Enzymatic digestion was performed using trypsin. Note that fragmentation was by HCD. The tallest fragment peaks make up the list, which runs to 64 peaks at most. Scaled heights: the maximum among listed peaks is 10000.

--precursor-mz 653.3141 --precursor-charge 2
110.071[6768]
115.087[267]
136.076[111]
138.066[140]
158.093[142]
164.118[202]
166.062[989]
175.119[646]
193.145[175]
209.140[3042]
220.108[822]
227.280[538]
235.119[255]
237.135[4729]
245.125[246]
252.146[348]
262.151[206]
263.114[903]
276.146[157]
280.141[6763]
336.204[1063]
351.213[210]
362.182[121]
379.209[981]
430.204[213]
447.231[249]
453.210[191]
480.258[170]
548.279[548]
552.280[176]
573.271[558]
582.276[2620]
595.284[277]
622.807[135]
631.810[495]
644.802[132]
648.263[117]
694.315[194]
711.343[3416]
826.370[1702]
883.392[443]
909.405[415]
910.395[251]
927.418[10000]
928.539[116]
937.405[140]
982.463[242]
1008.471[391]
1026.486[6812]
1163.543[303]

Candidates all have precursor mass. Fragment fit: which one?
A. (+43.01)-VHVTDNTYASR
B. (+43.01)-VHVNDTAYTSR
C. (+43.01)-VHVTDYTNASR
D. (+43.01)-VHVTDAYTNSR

Option C. The matched b and y ions number 12 for A, 8 for B, 15 for C and 12 for D.

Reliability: 0.85
Peaks accounted for:
ion	m/z
y1	175.119
y2	262.151
y4	447.231
y5	548.279
y6	711.343
y7	826.370
y8	927.418
y9	1026.486
y10	1163.543
y10(2+)	582.276
b2	280.141
b3	379.209
b4	480.258
b5	595.284
b7(2+)	430.204
y1-17	158.093
y2-17	245.125
y6-17	694.315
y8-18	909.405
y8-17	910.395
y9-18	1008.471
y10-18(2+)	573.271
a1	115.087
a2	252.146
a3	351.213
parent-17(2+)	644.802
internal HV-28	209.140
internal HV	237.135
internal HVTD	453.210
immonium H	110.071
immonium Y	136.076